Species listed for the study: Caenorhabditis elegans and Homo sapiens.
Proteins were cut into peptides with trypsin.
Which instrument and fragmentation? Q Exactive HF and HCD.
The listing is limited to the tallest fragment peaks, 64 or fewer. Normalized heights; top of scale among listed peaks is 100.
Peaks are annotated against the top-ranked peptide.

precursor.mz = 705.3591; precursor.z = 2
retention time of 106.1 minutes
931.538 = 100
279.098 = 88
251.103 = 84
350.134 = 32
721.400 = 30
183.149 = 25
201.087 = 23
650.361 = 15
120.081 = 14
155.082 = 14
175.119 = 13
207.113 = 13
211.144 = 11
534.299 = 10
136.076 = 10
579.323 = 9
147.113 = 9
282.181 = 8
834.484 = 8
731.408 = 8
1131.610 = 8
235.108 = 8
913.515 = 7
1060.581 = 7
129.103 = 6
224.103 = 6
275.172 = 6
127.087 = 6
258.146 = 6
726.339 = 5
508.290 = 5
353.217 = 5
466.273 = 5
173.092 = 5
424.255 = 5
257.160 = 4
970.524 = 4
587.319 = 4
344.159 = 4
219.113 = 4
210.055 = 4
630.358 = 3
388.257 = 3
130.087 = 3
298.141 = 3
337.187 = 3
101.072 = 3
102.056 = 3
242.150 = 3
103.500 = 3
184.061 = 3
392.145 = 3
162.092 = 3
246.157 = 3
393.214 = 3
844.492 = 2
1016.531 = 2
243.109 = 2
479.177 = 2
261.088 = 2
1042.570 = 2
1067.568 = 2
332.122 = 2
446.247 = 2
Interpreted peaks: immonium E at 102.056, immonium Y at 136.076, int(AE-28) at 173.092, y1 at 175.119, int(PI-28) at 183.149, int(AE) at 201.087, int(YA-28) at 207.113, int(PI) at 211.144, int(YA) at 235.108, y2 at 246.157, a2 at 251.103, b2-18 at 261.088, b2 at 279.098, int(PIA) at 282.181, int(AEP) at 298.141, b3-18 at 332.122, b3 at 350.134, int(PIAA) at 353.217, int(PIAAA) at 424.255, y9^2 at 466.273, b4 at 479.177, y4 at 508.290, y5 at 579.323, int(PIAAAY) at 587.319, y6 at 650.361, y7 at 721.400, y8 at 834.484, y9 at 931.538, y10-18 at 1042.570, y10 at 1060.581, y11 at 1131.610
Peptide call: DYAEPIAAAYVAR (very strong)
Formula: C64H96N16O20; Monoisotopic mass: 1408.6987 Da; Error: +3.5 ppm; Bond coverage: 10 of 12; Source protein: Chondroitin proteoglycan 1 (cpg-1, Q17802); Organism: Caenorhabditis elegans; Observed mass: 1408.704 Da; Order not shown by the fragments: D1-Y2, Y10-V11